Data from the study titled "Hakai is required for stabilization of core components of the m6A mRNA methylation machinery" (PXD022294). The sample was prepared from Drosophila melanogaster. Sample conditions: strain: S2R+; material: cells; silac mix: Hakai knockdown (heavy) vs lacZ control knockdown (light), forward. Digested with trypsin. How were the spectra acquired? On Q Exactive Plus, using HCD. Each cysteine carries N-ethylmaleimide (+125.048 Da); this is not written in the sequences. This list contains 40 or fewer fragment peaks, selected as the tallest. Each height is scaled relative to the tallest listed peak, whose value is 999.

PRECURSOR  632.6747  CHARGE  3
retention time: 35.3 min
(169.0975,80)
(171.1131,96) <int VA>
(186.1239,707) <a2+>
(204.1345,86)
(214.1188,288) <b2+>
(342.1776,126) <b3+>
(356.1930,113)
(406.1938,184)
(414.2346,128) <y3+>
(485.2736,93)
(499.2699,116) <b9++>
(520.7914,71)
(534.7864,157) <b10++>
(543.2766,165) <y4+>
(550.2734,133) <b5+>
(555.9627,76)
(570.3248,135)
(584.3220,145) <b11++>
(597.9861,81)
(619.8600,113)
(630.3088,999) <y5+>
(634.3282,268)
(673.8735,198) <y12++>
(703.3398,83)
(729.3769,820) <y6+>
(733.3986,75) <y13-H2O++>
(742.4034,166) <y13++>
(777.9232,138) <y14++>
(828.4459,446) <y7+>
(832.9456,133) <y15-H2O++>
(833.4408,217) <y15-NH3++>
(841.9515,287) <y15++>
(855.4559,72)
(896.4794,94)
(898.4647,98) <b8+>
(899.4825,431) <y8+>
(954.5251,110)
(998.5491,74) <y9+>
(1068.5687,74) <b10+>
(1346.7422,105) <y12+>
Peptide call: NVQAHPDK[+8.0142]VAVVSETQR[+10.0083]
ID confidence: near certain, 99%
Formula: C67[13C]12H132N20[15N]6O27 | Calculated monoisotopic mass: 1894.9980 Da | Mass error: +2.3 ppm | Cleavages seen: 11 of 16 | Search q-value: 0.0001 | From protein: long-chain-fatty-acid--CoA ligase (Fatp1, E1JHE4) | Neutral mass: 1895.002 Da | Order not shown by the fragments: N1-V2, P6-K8, T15-R17